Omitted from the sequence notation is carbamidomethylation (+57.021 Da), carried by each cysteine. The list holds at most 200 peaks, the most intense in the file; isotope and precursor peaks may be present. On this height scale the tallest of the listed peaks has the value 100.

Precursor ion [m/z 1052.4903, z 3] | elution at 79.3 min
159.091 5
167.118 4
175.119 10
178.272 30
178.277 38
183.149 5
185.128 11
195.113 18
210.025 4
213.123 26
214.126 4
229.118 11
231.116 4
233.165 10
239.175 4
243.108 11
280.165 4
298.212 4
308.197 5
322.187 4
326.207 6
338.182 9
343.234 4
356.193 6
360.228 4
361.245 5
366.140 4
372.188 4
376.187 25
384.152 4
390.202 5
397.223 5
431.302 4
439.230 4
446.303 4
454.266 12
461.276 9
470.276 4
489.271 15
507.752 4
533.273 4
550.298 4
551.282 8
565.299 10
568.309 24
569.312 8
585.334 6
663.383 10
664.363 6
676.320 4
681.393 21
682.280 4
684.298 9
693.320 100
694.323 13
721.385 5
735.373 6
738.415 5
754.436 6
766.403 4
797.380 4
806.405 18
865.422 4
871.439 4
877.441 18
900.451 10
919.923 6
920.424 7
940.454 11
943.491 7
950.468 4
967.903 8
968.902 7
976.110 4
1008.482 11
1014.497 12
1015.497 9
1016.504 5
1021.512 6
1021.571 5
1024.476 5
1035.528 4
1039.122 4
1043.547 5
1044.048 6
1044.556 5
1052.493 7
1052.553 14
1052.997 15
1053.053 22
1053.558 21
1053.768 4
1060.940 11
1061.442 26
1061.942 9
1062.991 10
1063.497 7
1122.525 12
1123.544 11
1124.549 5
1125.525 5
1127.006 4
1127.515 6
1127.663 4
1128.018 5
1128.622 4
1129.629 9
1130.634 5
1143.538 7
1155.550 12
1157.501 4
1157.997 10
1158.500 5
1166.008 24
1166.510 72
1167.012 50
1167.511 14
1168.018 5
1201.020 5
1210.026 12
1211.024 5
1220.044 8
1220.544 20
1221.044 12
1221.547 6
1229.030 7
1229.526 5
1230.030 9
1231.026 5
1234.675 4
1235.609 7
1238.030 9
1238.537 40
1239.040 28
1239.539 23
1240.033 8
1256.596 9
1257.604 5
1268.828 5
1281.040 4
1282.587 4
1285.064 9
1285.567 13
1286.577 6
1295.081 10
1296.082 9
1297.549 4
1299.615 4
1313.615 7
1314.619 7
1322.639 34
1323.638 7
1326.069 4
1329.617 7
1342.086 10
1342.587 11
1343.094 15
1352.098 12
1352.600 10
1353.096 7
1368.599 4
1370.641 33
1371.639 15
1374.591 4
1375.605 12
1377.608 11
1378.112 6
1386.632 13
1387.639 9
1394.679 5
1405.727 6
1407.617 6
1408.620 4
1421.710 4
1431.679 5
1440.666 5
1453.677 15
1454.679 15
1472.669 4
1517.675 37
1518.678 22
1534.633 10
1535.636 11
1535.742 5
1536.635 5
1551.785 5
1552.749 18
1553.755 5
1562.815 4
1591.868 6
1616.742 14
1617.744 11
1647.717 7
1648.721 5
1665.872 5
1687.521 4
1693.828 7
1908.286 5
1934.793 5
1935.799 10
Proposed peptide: (+42.01)-IGIQNLGSPLWGDDICCAENGGNSHSLTK
Certainty: about even
Not ruled out: none
Fragment annotation:
  213.123 b2
  1061.442 y19++ isotope
  1166.008 y21++
  568.309 b5
  681.393 b6
  195.113 b2-H2O
  454.266 b4
  1014.497 y10
  185.128 a2
  1060.940 y19++
  1535.636 y14 isotope
  1534.633 y14
  1935.799 y18 isotope
  1157.997 y21-NH3++ isotope
  663.383 b6-H2O
  900.451 y9
  1061.942 y19++ 2nd isotope
  1230.030 y23-H2O++ 2nd isotope
  684.298 internal-PLWGDD
  1238.030 y23++
  338.182 internal-HSL
  1015.497 y10 isotope
  967.903 y18++
  569.312 b5 isotope
  551.282 b5-NH3
  1143.538 y11
  1229.030 y23-H2O++
  1052.493 prec+++
  1647.717 y15
  326.207 b3
  585.334 y5
  356.193 internal-IQN
  664.363 b6-NH3
  159.091 imm W
  308.197 b3-H2O
  1934.793 y18
  721.385 b7-NH3
  1648.721 y15 isotope
  1201.020 y22-NH3++
  1158.500 y21-NH3++ 2nd isotope
  1016.504 y10 2nd isotope
  738.415 b7
  397.223 internal-PLW
  1125.525 y11-H2O
  361.245 y3
  1536.635 y14 2nd isotope
  1229.526 y23-H2O++ isotope
  214.126 b2 isotope
  343.234 y3-H2O
  1157.501 y21-NH3++
  550.298 b5-H2O
  439.230 internal-HSLT
  298.212 a3
  372.188 internal-NLGS
  507.752 y10++

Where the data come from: The digestion used trypsin. Tandem mass spectra were obtained on Orbitrap Fusion Lumos.